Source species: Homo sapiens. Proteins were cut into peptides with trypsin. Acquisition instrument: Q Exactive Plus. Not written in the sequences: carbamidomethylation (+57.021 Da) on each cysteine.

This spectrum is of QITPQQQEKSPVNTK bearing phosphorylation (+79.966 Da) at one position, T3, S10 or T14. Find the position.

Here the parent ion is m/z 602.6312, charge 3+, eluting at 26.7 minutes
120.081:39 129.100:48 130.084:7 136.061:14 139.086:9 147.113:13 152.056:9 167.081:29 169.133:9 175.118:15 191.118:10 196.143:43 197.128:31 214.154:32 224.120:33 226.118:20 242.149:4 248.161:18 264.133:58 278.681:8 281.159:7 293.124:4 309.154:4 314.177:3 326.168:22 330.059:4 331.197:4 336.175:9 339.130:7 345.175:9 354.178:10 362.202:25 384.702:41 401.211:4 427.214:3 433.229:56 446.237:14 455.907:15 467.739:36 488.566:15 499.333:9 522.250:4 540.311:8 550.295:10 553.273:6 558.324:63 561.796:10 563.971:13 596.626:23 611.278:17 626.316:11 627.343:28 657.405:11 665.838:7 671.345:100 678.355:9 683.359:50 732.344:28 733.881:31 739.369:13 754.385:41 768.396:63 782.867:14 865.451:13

Answer: S10 (QITPQQQEKS(ph)PVNTK). The ion evidence from y2 at 248.161, y3 at 362.202 and y5 at 558.324 matches a modified S10 and not a modification on T14. The evidence from y7(2+) at 427.214 and y12(2+) at 732.344 fits S10 and not T3.

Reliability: firm
Annotation: y5 = 558.324, y12-H3PO4(2+) = 683.359, a2 = 214.154, y13-H3PO4(2+) = 733.881, y12(2+) = 732.344, y6-H3PO4 = 627.343, y3 = 362.202, precursor-H2O(3+) = 596.626, b3-NH3 = 326.168, y2 = 248.161, y10-NH3(2+) = 611.278, y12(3+) = 488.566, y13(2+) = 782.867, y1 = 147.113, int. PQQQEK = 739.369, int. PQQ = 354.178, b5-H2O = 550.295, b6-H2O = 678.355, y3-NH3 = 345.175, y5-H2O = 540.311, y1-NH3 = 130.084, b2 = 242.149, y13(3+) = 522.250, y6-H3PO4(2+) = 314.177, y7(2+) = 427.214